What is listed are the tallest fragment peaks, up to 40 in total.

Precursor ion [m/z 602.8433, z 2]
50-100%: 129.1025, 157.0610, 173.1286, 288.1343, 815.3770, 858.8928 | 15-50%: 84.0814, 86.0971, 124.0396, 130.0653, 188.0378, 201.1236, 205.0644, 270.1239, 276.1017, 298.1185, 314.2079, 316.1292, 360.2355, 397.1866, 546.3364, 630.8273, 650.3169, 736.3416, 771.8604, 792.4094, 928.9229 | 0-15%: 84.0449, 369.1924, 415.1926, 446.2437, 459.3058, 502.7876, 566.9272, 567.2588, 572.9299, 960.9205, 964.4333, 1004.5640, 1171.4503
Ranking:
- SLLVDEKSSVK (confidence 0.90)
Modifications: none | Chemical formula: C52H93N13O19 | Theoretical neutral mass: 1203.6711 Da | Error: +0.8 ppm | Cleavages seen: 3 of 10 | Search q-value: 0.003 | Residues whose order the peaks leave open: S1-L2, D5-K11
Annotation: y1-H2O+ 129.1025; a2+ 173.1286; b2+ 201.1236; imm L/I 86.0971; y7+ 792.4094; imm K-NH3 84.0814; b3+ 314.2079; y9+ 1004.5640; y9++ 502.7876; imm E-H2O 84.0449; y8++ 446.2437

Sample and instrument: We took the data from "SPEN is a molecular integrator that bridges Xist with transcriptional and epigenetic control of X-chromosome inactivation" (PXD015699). Origin (species): Mus musculus. Recorded for this sample: material: nuclear extract; extract: GFP-trap immunoprecipitate. The proteins had been digested by trypsin. Note that the data were acquired on Q Exactive HF-X with HCD fragmentation.